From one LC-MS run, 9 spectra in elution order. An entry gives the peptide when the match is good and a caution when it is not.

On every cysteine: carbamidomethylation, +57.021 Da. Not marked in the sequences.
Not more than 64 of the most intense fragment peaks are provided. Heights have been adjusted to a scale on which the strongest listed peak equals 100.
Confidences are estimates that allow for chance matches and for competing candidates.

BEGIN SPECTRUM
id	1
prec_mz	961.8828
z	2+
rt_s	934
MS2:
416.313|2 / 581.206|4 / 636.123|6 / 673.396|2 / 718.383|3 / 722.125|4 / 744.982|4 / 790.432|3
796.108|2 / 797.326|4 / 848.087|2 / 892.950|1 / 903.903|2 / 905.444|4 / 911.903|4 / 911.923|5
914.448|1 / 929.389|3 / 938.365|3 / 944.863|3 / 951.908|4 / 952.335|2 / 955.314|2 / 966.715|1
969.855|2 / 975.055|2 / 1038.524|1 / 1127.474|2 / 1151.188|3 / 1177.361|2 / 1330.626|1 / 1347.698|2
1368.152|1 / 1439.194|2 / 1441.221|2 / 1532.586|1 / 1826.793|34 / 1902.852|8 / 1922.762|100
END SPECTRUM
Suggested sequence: TTCMSSQGS(ph)DDEQIKR [0.60]
Peak assignments: 581.206 (b5), 673.396 (y5), 1127.474 (y9), 1922.762 (parent)

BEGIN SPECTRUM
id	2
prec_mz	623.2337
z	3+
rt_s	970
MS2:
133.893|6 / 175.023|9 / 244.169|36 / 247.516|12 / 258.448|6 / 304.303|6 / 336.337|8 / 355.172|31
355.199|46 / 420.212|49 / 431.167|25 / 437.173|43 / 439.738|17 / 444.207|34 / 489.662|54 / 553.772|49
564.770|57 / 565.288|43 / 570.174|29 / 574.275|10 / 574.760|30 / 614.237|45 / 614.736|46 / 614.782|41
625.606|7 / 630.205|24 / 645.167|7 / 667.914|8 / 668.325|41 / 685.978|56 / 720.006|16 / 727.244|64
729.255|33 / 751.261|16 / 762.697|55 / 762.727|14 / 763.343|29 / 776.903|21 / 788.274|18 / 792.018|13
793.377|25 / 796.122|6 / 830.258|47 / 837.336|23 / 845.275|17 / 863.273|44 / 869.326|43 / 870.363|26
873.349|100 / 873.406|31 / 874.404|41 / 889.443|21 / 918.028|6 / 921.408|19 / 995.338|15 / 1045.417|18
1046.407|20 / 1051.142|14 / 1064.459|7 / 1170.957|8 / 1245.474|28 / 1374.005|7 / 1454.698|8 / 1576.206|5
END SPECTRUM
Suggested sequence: MGGGGAMNM(ox)GDPY(ph)GSGGQK [0.40]; or MGGGGAM(ox)NMGDPY(ph)GSGGQK [0.20]
The doubt is over which residue is modified.
Peak assignments (first sequence): 431.167 (b6), 437.173 (y8^2+), 863.273 (b10-17), 873.349 (y8), 995.338 (b11), 1045.417 (y10)

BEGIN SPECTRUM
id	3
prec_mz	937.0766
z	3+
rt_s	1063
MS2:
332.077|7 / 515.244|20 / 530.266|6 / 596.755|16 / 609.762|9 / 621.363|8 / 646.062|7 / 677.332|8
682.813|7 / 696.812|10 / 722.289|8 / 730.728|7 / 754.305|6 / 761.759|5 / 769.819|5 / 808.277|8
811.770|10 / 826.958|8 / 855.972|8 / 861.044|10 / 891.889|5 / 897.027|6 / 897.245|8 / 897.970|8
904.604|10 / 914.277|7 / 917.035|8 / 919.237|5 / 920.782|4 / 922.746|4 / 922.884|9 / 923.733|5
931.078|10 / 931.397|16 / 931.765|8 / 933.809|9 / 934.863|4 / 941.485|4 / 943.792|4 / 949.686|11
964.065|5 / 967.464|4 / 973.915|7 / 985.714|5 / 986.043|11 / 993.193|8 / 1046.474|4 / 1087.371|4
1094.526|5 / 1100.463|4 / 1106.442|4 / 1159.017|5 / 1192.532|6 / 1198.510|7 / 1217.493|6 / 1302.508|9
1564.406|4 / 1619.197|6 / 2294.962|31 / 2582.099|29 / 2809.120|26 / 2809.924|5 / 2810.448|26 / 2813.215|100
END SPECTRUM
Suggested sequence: LDGQTPHDERQDSINAY(ph)NEPNSTK [0.55]
Peak assignments: 515.244 (b5), 696.812 (b12^2+), 931.078 (parent-18^3+), 931.397 (parent-17^3+), 1198.510 (y20^2+), 1217.493 (y10), 2294.962 (y19)

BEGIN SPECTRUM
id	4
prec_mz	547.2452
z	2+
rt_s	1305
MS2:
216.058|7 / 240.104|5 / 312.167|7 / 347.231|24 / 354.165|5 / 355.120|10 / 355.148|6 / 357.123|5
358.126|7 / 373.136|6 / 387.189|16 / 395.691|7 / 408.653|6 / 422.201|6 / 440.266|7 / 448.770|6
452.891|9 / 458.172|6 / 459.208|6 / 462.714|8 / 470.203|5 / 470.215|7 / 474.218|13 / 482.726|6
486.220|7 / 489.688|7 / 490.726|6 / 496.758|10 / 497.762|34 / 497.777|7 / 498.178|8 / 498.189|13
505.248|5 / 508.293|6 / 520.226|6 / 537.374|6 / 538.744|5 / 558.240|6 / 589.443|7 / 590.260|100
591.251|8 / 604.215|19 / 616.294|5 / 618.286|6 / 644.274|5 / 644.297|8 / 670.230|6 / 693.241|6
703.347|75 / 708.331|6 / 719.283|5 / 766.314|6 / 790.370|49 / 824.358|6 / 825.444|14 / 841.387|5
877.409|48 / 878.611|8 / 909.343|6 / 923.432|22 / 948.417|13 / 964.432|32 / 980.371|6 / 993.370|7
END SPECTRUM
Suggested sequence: ESSSIY(ph)ISK [0.99]
PTMs: phosphorylation on Y6
Monoisotopic mass: 1092.4740 Da
Precursor mass error: +1.7 ppm
Share of listed intensity explained: 48%
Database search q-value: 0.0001
Order not shown by the fragments: I7-K9
Peak assignments: 347.231 (y3), 357.123 (internal IY(ph)), 373.136 (b4-18), 395.691 (y6^2+), 470.203 (internal IY(ph)I), 474.218 (y8-17^2+), 482.726 (y8^2+), 486.220 (b5-18), 590.260 (y4), 703.347 (y5), 790.370 (y6), 877.409 (y7), 964.432 (y8)

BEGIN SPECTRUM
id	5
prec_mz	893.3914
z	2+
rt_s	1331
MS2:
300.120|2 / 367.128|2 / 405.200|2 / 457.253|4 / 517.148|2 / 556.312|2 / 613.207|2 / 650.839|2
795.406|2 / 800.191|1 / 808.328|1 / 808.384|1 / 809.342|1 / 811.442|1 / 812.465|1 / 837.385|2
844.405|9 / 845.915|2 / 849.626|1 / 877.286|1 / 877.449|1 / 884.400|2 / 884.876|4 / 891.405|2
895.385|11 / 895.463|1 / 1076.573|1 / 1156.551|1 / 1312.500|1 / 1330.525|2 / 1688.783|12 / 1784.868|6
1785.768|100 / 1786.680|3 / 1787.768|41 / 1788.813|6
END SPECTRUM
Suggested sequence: RNSSS(ph)PVS(ph)PASVPGQR [0.55]; or RNSSS(ph)PVSPAS(ph)VPGQR [0.10]; or RNSS(ph)SPVS(ph)PASVPGQR [0.10]; or RNS(ph)SSPVS(ph)PASVPGQR [0.05]
The doubt is over which residue is modified.
Peak assignments (first sequence): 457.253 (y4), 556.312 (y5), 808.328 (b7), 811.442 (y8), 844.405 (parent-98^2+), 884.876 (parent-17^2+), 1076.573 (y11-98), 1156.551 (y11-18), 1312.500 (b12-17), 1785.768 (parent)

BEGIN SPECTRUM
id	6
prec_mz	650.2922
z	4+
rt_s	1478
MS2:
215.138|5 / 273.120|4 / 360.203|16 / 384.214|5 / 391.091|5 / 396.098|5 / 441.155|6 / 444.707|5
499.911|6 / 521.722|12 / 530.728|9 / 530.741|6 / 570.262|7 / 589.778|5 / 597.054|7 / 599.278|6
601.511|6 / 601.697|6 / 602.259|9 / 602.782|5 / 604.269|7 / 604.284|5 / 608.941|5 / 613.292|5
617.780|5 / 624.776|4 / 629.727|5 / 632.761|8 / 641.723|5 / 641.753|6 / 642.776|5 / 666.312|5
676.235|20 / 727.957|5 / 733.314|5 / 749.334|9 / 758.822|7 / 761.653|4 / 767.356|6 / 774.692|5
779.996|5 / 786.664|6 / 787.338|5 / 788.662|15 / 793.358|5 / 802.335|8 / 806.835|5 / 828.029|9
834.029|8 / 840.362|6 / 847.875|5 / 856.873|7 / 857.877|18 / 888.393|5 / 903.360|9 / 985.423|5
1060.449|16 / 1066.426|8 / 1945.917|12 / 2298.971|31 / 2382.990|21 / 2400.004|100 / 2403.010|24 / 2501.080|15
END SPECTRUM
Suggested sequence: VVTTNY(ph)KPVANHQYNIEY(ph)ER [0.85]
PTMs: phosphorylation on Y6 and phosphorylation on Y18
Monoisotopic mass: 2597.1353 Da
Precursor mass error: +1.7 ppm
Share of listed intensity explained: 35%
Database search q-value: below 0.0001
Order not shown by the fragments: N5-K7, P8-V9, A10-Q13, N15-I16, E17-R20
Peak assignments: 676.235 (y4), 733.314 (y16^3+), 758.822 (y11^2+), 847.875 (y13-18^2+), 856.873 (y13^2+), 903.360 (y6), 1066.426 (y7), 2298.971 (y17), 2382.990 (y18-17), 2400.004 (y18)

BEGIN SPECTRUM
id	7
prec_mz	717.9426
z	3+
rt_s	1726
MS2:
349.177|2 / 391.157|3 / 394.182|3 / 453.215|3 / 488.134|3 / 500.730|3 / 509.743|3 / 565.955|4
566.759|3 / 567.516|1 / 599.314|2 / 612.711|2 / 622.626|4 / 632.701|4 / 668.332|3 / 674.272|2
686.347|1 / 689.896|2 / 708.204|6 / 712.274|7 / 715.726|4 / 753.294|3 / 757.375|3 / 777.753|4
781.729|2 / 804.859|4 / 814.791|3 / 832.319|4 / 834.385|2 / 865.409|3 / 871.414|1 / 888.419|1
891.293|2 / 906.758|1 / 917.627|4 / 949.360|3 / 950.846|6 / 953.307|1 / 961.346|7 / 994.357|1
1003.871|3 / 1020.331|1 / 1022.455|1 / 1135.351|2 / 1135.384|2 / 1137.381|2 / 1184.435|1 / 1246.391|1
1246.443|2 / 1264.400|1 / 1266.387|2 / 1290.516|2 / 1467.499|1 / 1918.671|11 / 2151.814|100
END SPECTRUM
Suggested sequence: Y(ph)RTFY(ph)EDEMASHLDSK [0.98]
PTMs: phosphorylation on Y1 and phosphorylation on Y5
Monoisotopic mass: 2150.8058 Da
Precursor mass error: +0.1 ppm
Share of listed intensity explained: 62%
Order not shown by the fragments: Y1-Y5, H12-L13, S15-K16
Peak assignments: 349.177 (y3), 500.730 (y9-17^2+), 566.759 (y10^2+), 599.314 (y5), 632.701 (b8^2+), 668.332 (y6-18), 686.347 (y6), 712.274 (parent-17^3+), 757.375 (y7), 871.414 (y8-17), 888.419 (y8), 891.293 (b5), 950.846 (b14-18^2+), 994.357 (b15-18^2+), 1020.331 (b6), 1135.351 (b7), 1246.391 (b8-18), 1264.400 (b8), 1918.671 (b14), 2151.814 (parent)

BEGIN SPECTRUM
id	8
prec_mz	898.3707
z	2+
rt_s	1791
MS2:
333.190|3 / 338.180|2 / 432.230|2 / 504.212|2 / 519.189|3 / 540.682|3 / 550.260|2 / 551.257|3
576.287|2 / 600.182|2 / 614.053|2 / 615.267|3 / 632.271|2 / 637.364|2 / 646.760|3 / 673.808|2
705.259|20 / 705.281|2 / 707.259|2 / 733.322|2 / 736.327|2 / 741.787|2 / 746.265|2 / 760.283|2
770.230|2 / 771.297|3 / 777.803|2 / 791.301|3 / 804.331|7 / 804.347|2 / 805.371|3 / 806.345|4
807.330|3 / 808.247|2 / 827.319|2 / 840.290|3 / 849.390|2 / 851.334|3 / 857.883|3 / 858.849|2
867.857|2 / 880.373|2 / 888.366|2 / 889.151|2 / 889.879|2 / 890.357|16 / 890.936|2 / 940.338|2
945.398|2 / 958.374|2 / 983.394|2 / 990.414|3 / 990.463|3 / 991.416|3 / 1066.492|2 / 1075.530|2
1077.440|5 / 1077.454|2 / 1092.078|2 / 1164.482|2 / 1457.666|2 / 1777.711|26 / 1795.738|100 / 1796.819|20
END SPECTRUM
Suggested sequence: QLDM(ox)QSSWVY(ph)ETGR [0.90]; or QLDM(ox)QSSWVYET(ph)GR [0.05]
The doubt is over which residue is modified.
PTMs: oxidation on M4 and phosphorylation on Y10
Monoisotopic mass: 1794.7284 Da
Precursor mass error: -0.9 ppm
Share of listed intensity explained: 48%
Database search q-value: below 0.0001
Order not shown by the fragments: Q1-L2, D3-M4, Y10-E11, T12-R14
Peak assignments (first sequence): 333.190 (y3), 504.212 (b4), 632.271 (b5), 646.760 (y10^2+), 705.259 (y5), 777.803 (y12^2+), 804.331 (y6), 806.345 (b7), 849.390 (parent-98^2+), 990.414 (y7), 1077.440 (y8), 1164.482 (y9), 1795.738 (parent)

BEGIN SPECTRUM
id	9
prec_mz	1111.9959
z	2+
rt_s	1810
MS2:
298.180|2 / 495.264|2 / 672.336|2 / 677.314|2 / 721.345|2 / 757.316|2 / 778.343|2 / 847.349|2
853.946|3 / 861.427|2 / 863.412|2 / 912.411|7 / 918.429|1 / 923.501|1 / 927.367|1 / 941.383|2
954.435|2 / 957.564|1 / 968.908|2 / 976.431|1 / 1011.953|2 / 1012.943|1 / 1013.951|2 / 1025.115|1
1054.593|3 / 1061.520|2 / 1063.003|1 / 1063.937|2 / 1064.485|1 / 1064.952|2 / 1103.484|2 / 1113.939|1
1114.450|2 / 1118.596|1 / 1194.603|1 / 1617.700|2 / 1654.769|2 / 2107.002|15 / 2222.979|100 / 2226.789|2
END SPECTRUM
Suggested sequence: SLAEPATS(ph)PGGNAEALATEGGDK [0.75]; or SLAEPAT(ph)SPGGNAEALATEGGDK [0.15]
The doubt is over which residue is modified.
Peak assignments (first sequence): 677.314 (y7), 861.427 (y9), 976.431 (y20^2+), 1011.953 (y21^2+), 1061.520 (y11), 1063.003 (parent-98^2+), 1064.485 (b12-98), 1103.484 (parent-17^2+), 1617.700 (b17)

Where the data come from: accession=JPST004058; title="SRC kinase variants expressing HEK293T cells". Taxon: Homo sapiens. Recorded for this sample: strain: HEK293T; material: cell lysate; extract: TiO2 phosphopeptide enrichment. Cleavage enzyme: trypsin.